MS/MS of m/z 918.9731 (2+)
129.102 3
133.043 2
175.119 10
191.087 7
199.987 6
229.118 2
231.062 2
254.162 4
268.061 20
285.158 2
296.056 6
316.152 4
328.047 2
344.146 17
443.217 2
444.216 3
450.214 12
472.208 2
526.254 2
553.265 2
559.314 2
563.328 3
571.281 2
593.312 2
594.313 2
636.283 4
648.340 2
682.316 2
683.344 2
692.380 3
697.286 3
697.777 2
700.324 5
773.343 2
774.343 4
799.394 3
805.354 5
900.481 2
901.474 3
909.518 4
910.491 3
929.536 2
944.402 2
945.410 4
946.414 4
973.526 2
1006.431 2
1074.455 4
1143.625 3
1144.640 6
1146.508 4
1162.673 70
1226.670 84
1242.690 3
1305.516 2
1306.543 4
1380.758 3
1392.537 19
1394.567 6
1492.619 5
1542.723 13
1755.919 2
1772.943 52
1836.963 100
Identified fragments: {"y1": 175.119, "b3": 285.158, "y9-64": 909.518, "y9": 973.526, "y11-64": 1162.673, "y11": 1226.670}
Best candidate: NAVPNDPRPPM(+15.99)VTSGLR
Assignment confidence: 90%
Chemical formula: C77H129N25O25S | Monoisotopic mass: 1835.9312 Da | Intensity explained: 31% | Organism: Streptomyces rimosus | Neutral mass: 1835.932 Da

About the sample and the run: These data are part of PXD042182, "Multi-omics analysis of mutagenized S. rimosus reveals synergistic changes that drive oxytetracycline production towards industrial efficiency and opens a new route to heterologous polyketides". Taxonomy: Streptomyces rimosus subsp. rimosus. Conditions of this sample: material: cells. Proteins were proteolysed with trypsin. The experiment used Q Exactive HF as its mass spectrometer. Processing: isotope clusters collapsed and converted to charge 1; other peaks left as measured.